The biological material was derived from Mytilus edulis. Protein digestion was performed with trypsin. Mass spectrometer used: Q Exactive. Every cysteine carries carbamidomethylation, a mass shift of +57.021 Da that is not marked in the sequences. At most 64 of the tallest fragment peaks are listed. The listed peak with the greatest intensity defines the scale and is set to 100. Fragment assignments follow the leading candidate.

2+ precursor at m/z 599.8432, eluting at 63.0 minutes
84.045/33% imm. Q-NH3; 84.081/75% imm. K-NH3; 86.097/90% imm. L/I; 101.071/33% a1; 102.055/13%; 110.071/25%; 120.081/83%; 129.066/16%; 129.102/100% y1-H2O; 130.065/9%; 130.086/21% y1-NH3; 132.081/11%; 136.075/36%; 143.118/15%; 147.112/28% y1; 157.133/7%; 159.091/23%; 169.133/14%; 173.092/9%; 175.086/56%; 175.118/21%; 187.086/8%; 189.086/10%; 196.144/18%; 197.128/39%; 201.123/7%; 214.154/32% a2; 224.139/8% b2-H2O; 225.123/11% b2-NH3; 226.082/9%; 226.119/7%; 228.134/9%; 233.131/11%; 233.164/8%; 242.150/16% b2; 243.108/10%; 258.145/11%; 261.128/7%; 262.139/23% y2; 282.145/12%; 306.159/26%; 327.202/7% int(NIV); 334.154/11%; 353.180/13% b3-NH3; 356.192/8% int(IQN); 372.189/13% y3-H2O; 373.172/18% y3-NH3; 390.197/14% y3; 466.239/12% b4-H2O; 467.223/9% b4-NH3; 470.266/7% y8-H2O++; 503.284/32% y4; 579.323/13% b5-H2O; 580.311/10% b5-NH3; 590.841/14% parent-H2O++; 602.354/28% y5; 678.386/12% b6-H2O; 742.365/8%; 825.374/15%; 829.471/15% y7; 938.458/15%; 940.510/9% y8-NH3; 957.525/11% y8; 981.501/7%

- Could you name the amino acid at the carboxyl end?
  Lysine, written K.

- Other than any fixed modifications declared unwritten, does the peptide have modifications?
  No, none to report.

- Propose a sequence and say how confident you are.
  1. QIQNIVLQDK (high)